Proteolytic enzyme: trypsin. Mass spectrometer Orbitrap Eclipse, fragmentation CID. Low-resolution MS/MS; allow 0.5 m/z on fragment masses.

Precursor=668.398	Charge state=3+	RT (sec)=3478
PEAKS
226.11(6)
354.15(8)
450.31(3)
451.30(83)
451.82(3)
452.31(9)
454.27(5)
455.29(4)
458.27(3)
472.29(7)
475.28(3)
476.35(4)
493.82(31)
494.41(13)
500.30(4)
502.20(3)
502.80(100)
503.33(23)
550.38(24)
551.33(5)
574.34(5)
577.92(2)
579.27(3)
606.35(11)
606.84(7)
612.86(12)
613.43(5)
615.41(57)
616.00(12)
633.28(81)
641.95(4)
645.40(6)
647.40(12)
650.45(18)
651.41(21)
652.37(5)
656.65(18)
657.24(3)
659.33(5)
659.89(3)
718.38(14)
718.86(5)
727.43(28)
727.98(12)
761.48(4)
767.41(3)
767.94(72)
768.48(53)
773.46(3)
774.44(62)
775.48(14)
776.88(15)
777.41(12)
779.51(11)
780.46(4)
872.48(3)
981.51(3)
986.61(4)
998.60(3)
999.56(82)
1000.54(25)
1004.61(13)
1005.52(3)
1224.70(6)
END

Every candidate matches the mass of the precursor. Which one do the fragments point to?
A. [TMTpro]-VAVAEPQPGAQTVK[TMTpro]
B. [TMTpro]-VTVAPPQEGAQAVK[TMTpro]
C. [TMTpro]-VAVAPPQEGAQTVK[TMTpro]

The answer is [TMTpro]-VAVAEPQPGAQTVK[TMTpro], option A. How many b and y ions does each candidate match? 15 for A, 5 for B and 10 for C.

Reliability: 99%
Peak labels: 502.80 y7^2 | 451.30 y1 | 999.56 b7 | 767.94 b13-H2O^2 | 774.44 b5 | 615.41 y9^2 | 493.82 y7-H2O^2 | 727.43 b12^2 | 1000.54 b7 13C | 550.38 y2 | 651.41 y3 | 776.88 b13^2 | 775.48 b5 13C | 718.38 b12-H2O^2 | 1004.61 y7 | 612.86 b10^2 | 606.35 y9-H2O^2 | 779.51 y4 | 645.40 b4 | 226.11 y1^2 | 1224.70 b10 | 652.37 y3 13C | 454.27 y6^2 | 551.33 y2 13C | 574.34 b3 | 761.48 y4-H2O | 500.30 b7^2 | 986.61 y7-H2O | 780.46 y4 13C | 1005.52 y7 13C | 475.28 b2 | 981.51 b7-H2O